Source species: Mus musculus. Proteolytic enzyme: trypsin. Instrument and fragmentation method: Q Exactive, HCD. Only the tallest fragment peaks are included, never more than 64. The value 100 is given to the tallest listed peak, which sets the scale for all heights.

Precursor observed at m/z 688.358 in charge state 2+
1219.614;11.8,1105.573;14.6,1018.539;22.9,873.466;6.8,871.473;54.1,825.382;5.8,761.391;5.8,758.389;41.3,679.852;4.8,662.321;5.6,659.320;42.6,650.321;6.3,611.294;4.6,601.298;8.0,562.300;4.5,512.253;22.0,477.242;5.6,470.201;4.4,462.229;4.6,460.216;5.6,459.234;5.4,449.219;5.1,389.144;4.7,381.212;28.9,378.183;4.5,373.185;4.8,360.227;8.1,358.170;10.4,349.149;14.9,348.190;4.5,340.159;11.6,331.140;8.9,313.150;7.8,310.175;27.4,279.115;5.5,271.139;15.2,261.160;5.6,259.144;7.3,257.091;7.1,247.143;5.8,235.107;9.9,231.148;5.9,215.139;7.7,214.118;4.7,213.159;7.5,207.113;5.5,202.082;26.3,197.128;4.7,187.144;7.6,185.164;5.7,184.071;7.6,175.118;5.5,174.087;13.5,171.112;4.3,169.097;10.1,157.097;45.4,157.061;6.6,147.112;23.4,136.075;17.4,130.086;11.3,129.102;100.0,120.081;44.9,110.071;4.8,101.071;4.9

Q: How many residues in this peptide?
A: 12 amino acid residues.

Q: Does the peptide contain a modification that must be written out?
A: Nope.

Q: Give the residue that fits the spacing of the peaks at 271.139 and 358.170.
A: The difference is 87.031, which corresponds to serine (S), residue mass 87.032.

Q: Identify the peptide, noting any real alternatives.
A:
1. GVNSFLVFMAYK - 99%

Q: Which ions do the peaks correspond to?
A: a2 129.102, y7 871.473, b2 157.097, immonium F 120.081, y5 659.320, y6 758.389, y3 381.212, y2 310.175, int. NS 202.082, y1 147.112, y8 1018.539, y4 512.253, immonium Y 136.075, b3 271.139, int. NSF 349.149, y9 1105.573, int. NS-CO 174.087, y10 1219.614, b4-H2O 340.159, y1-NH3 130.086, b4 358.170, int. SF 235.107, int. NSF-H2O 331.140, int. FLV 360.227, b6-NH3 601.298, int. NS-H2O 184.071, int. LV 213.159, int. VF 247.143, int. LV-CO 185.164, int. FL 261.160, int. SF-CO 207.113, int. FM 279.115, int. VFMA 449.219, int. VN 214.118, int. SFL 348.190, int. VFM 378.183

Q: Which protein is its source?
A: Dihydropyrimidinase-related protein 4 (Dpysl4, O35098), residues 160 to 171.

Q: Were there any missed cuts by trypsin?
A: No.